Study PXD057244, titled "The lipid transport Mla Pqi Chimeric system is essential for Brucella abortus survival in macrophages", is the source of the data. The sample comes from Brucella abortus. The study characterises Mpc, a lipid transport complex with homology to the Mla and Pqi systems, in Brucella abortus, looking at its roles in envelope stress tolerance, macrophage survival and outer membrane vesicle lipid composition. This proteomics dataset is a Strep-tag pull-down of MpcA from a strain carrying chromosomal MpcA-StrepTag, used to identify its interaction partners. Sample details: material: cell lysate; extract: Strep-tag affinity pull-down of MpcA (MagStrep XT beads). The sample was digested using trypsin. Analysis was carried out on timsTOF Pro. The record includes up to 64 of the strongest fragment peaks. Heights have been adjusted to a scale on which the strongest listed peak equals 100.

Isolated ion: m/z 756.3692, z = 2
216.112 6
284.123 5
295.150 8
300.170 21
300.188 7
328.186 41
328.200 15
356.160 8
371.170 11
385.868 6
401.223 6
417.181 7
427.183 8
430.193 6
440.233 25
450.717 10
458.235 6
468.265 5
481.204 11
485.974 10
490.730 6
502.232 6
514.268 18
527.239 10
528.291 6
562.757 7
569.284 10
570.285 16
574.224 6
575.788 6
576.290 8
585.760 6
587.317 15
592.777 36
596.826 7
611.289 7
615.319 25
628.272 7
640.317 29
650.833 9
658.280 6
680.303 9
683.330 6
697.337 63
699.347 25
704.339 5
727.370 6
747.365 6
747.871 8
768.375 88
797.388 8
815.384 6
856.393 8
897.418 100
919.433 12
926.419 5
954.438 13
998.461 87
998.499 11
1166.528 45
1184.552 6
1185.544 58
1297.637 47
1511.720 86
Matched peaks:
ion	m/z
y4	440.233
y5	569.284
y6	640.317
y7	697.337
y8	768.375
y9	897.418
y10	998.461
y11	1184.552
y11(2+)	592.777
y12	1297.637
b3	328.186
b4	514.268
b5	615.319
b7	815.384
y2-NH3	295.150
y7-NH3	680.303
y10-H2O(2+)	490.730
y11-H2O	1166.528
b7-H2O	797.388
a3	300.188
a5	587.317
precursor-H2O(2+)	747.365
precursor	1511.720
int. IW	300.170
precursor-H2O(2+)+i	747.871
Candidate sequences:
- DVIWTEAGAEGAHR, 0.99
Mass error: +4.9 ppm; From protein: Leucine--tRNA ligase (leuS, Q57B80); Organism: Brucella abortus; Observed mass: 1510.724 Da; Order taken from the database: D1-V2, G11-R14